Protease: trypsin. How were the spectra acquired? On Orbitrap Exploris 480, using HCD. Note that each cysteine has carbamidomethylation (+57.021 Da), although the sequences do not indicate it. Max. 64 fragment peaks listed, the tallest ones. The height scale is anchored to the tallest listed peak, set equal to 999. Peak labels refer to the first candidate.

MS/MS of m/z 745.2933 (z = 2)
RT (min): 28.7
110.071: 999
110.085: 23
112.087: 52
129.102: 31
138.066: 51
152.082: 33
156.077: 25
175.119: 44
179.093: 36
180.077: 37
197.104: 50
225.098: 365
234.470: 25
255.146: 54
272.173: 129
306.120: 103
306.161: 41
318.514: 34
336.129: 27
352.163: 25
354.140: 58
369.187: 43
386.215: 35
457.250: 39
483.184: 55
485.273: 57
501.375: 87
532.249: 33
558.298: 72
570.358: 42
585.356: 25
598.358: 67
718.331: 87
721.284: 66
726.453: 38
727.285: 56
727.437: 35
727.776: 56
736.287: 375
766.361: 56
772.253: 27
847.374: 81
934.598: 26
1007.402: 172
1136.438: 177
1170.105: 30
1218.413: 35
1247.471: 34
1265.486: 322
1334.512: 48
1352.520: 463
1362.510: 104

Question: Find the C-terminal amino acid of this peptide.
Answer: Residue: arginine (R).

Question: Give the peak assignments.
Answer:
175.119 y1
272.173 y2
386.215 y3
457.250 y4
558.298 y5
718.331 y6
847.374 y7
1007.402 y8
1136.438 y9
1265.486 y10
1352.520 y11
225.098 b2
354.140 b3
483.184 b4
772.253 b6
1218.413 b10
255.146 y2-NH3
369.187 y3-NH3
1247.471 y10-H2O
1334.512 y11-H2O
336.129 b3-H2O
197.104 a2
736.287 parent-H2O++
110.071 imm(H)
112.087 imm(R-NH3)

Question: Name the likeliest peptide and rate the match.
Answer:
1. HSEECECTANPR (almost certain)

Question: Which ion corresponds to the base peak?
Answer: Ion imm(H) is the peak at m/z 110.071: the immonium ion of histidine.

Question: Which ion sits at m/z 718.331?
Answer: Ion: y6. m/z: 718.331. Corresponds to the last 6 residues (CTANPR), charge 1+.

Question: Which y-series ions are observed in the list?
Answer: y1, y2, y3, y4, y5, y6, y7, y8, y9, y10 and y11.